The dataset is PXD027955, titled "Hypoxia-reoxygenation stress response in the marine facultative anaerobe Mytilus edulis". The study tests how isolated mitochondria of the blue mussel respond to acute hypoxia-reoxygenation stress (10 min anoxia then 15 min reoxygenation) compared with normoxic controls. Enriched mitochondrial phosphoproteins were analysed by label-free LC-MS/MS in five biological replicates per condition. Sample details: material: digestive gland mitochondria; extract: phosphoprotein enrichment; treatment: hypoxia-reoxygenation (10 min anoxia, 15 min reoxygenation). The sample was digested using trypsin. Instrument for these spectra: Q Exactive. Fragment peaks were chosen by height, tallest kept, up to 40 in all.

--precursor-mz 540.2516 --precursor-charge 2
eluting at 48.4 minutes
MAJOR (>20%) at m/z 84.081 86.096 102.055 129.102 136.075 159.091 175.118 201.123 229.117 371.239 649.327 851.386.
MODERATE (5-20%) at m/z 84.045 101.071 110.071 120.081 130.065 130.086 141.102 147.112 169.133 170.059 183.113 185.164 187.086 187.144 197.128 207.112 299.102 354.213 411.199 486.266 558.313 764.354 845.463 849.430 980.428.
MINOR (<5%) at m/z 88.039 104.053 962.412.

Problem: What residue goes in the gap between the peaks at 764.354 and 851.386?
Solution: The residue mass of serine (S) is 87.032, which matches the gap of 87.032.

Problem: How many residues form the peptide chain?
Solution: A total of 9 residues.

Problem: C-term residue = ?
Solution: Arginine [R].

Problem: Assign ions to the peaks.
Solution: imm(E-H2O) 84.045 | imm(D) 88.039 | imm(E) 102.055 | imm(Y) 136.075 | int. PV-CO 169.133 | y1 175.118 | int. PV 197.128 | a2 201.123 | b2 229.117 | y3-NH3 354.213 | y3 371.239 | y4 486.266 | y5 649.327 | y6 764.354 | y7 851.386 | y8-H2O 962.412 | y8 980.428

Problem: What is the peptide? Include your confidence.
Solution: VESDYDPVR
Probability: 99%
Also possible: none in contention

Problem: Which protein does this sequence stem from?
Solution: ECE (MEDL_6329, A0A8S3QAV0), residues 411 to 419.

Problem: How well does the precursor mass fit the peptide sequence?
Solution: m/z calculated: 540.2538. Resulting error: -4.1 ppm.